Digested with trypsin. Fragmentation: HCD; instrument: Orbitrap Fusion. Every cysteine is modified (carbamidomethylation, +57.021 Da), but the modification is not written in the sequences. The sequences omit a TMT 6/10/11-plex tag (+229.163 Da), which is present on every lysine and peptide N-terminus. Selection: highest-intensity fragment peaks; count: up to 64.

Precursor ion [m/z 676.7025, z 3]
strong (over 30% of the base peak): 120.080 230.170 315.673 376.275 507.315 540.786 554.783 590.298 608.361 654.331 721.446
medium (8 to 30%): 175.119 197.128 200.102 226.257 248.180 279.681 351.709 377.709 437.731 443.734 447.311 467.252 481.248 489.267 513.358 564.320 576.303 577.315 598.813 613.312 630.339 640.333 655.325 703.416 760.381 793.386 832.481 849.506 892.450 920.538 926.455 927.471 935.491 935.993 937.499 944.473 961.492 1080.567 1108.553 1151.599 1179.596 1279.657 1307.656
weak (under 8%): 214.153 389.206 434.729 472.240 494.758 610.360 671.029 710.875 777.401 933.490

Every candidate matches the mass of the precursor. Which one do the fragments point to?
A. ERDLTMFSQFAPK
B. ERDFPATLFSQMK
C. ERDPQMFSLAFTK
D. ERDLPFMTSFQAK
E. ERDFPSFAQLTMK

E: ERDFPSFAQLTMK. A count of matched b and y ions gives 3 for A, 7 for B, 3 for C, 4 for D and 20 for E.

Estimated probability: 0.98
Explained peaks: {"120.080": "Imm-F", "200.102": "internal AQ", "230.170": "whole tag", "315.673": "b3++", "376.275": "y1+", "389.206": "b4++", "437.731": "b5++", "472.240": "b6-H2O++", "481.248": "b6++", "507.315": "y2+", "554.783": "b7++", "590.298": "b8++", "608.361": "y3+", "613.312": "b3-NH3+", "630.339": "b3+", "654.331": "b9++", "671.029": "prec-NH3+++", "710.875": "b10++", "721.446": "y4+", "760.381": "b4-NH3+", "777.401": "b4+", "832.481": "y5-NH3+", "849.506": "y5+", "920.538": "y6+", "933.490": "a6+", "944.473": "b6-NH3+", "961.492": "b6+", "1080.567": "a7+", "1108.553": "b7+", "1151.599": "a8+", "1179.596": "b8+", "1279.657": "a9+", "1307.656": "b9+"}